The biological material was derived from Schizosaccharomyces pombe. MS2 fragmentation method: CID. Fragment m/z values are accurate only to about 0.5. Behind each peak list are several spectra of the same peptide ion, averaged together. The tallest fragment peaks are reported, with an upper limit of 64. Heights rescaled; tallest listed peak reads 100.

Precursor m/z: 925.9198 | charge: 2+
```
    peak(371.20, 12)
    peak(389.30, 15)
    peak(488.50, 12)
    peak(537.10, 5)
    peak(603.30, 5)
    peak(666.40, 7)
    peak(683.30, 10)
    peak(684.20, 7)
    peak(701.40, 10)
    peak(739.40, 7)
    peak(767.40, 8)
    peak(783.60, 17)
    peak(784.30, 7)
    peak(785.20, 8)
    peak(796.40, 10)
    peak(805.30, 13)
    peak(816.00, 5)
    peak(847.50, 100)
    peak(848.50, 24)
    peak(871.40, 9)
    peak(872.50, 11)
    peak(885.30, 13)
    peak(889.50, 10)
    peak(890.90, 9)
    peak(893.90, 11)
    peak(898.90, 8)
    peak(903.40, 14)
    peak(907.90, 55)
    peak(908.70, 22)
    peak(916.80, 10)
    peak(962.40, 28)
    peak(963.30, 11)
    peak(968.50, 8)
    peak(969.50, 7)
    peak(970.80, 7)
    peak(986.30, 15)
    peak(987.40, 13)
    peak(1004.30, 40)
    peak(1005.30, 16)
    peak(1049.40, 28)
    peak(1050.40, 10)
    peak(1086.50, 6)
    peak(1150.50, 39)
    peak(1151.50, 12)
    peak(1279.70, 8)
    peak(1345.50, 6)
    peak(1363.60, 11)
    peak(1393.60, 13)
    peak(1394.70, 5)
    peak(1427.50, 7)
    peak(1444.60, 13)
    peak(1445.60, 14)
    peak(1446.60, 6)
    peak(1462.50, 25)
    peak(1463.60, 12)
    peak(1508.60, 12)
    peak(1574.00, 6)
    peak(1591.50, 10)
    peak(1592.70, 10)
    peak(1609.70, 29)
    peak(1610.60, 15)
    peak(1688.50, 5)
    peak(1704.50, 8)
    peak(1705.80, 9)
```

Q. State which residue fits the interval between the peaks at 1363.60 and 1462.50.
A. The spacing comes out at 98.90. That corresponds to valine (V), residue mass 99.07.

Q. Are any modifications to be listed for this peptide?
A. Yes, this peptide has oxidation on M11.

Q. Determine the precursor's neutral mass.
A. (m/z − 1.00728) × 2 = 1849.825 Da.

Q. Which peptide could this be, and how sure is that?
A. IQTDNETSDPM[+15.9949]DVEIK [99%]

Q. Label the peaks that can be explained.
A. 371.20 -> y3-H2O+, 389.30 -> y3+, 488.50 -> y4+, 603.30 -> y5+, 683.30 -> b6-H2O+, 701.40 -> b6+, 784.30 -> b7-H2O+, 785.20 -> b7-NH3+, 805.30 -> y14++, 847.50 -> y7+, 848.50 -> y7+ isotope, 871.40 -> b8-H2O+, 889.50 -> b8+, 916.80 -> p-H2O++, 962.40 -> y8+, 963.30 -> y8+ isotope, 986.30 -> b9-H2O+, 1004.30 -> b9+, 1005.30 -> b9+ isotope, 1049.40 -> y9+, 1050.40 -> y9+ isotope, 1150.50 -> y10+, 1151.50 -> y10+ isotope, 1279.70 -> y11+, 1345.50 -> b12-H2O+, 1363.60 -> b12+, 1393.60 -> y12+, 1394.70 -> y12+ isotope, 1444.60 -> b13-H2O+, 1445.60 -> b13-NH3+, 1446.60 -> b13-NH3+ isotope, 1462.50 -> b13+, 1463.60 -> b13+ isotope, 1508.60 -> y13+, 1591.50 -> b14+, 1592.70 -> b14+ isotope, 1609.70 -> y14+, 1610.60 -> y14+ isotope, 1704.50 -> b15+

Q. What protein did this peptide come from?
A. Exosome complex exonuclease dis3 (dis3, P37202), residues 668 to 683.

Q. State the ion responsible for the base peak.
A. The peak at m/z 847.50 is the ion y7+, which here means the last 7 residues (PMDVEIK), charge 1+.